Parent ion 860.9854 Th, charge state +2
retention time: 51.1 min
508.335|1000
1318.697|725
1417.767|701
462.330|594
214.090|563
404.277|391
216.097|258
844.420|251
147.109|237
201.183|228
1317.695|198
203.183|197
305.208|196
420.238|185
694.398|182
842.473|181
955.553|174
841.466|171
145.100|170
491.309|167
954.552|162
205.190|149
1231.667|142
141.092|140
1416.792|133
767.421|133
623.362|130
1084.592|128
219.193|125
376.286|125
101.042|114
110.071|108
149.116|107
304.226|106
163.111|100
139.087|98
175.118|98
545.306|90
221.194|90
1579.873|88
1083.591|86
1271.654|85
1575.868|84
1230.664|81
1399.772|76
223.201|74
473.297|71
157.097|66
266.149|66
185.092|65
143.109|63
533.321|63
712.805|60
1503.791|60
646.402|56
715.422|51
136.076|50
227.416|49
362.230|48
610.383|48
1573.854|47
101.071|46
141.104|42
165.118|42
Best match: [iTRAQ8plex]-VSFELFAD[Carbamidomethyl]K[iTRAQ8plex] (confidence 0.90)
Modified residues: an iTRAQ 8-plex tag on the N-terminus, carbamidomethylation on D8 and an iTRAQ 8-plex tag on K9
Precursor mass error: -5.5 ppm
Backbone bonds with an ion: 7 of 8
Observed mass: 1719.956 Da
Order not fixed by the main ion series: D8-K9
Fragment annotation: y2 623.362 | y3 694.398 | y4 841.466 | y5 954.552 | y6 1083.591 | y7 1230.664 | y8 1317.695 | b1 404.277 | b2 491.309 | b4 767.421 | b2-H2O 473.297 | a1 376.286 | a3 610.383 | y4 iso1 842.473 | y5 iso1 955.553

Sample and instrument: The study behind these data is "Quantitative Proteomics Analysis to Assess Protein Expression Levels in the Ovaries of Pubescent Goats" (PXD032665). This one is from Capra hircus. Sample details: strain: Anhui white goat; material: ovary; itraq mix: prepubertal and pubertal ovaries. Cleavage enzyme: trypsin. The measurements were made on Q Exactive HF.